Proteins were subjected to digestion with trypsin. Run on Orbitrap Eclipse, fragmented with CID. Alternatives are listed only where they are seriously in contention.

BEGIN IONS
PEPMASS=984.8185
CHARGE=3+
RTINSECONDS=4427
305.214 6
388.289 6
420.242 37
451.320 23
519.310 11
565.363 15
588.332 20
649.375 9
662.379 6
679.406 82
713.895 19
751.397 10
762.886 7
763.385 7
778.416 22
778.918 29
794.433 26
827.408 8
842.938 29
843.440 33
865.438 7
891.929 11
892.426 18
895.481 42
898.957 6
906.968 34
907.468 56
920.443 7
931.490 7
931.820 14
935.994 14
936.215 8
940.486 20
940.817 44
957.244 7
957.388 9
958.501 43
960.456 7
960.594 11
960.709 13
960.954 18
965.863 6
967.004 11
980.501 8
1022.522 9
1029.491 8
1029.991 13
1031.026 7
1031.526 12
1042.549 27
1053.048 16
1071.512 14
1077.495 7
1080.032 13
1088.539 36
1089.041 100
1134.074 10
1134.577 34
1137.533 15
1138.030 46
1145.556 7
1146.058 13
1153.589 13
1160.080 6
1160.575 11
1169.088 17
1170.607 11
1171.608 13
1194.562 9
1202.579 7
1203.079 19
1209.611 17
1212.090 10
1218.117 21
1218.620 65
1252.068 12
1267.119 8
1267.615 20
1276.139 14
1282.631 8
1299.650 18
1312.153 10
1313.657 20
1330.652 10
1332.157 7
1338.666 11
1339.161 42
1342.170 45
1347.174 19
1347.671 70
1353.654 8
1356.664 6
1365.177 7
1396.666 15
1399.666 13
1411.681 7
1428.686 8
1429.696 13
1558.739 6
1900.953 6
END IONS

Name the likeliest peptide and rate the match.
[+304.2071]-DVS[+79.9663]YNK[+304.2071]EEEQFTDNNK[+304.2071] [very strong, 99%]

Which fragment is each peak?
451.32 y1+ | 565.36 y2+ | 679.41 y3+ | 794.43 y4+ | 895.48 y5+ | 1042.55 y6+ | 1170.61 y7+ | 1299.65 y8+ | 1428.69 y9+ | 1134.07 y13++ | 1267.12 y15++ | 420.24 b1+ | 519.31 b2+ | 762.89 b7++ | 827.41 b8++ | 891.93 b9++ | 1029.49 b11++ | 1137.53 b13++ | 662.38 y3-NH3+ | 1153.59 y7-NH3+ | 1282.63 y8-NH3+ | 1218.12 y15-H3PO4++ | 588.33 b3-H3PO4+ | 751.40 b4-H3PO4+ | 865.44 b5-H3PO4+ | 649.38 b6-H3PO4++ | 713.90 b7-H3PO4++ | 778.42 b8-H3PO4++ | 842.94 b9-H3PO4++ | 906.97 b10-H3PO4++ | 980.50 b11-H3PO4++ | 1031.03 b12-H3PO4++ | 1088.54 b13-H3PO4++ | 1145.56 b14-H3PO4++ | 1202.58 b15-H3PO4++ | 305.21 tag ion | 763.39 b7++ isotope | 778.92 b8-H3PO4++ isotope | 843.44 b9-H3PO4++ isotope | 892.43 b9++ isotope | 907.47 b10-H3PO4++ isotope | 1029.99 b11++ isotope | 1031.53 b12-H3PO4++ isotope | 1146.06 b14-H3PO4++ isotope | 1171.61 y7+ isotope | 1203.08 b15-H3PO4++ isotope | 1267.62 y15++ isotope | 1429.70 y9+ isotope

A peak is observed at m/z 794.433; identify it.
Ion y4+ is the peak at m/z 794.433: the last 4 residues (DNNK), charge 1+.

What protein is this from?
Splicing factor 3B subunit 3, putative (PF3D7_1234800, Q8I574), residues 921 to 936.

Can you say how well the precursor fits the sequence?
Against the calculated m/z of 984.8197, the error is -1.2 ppm.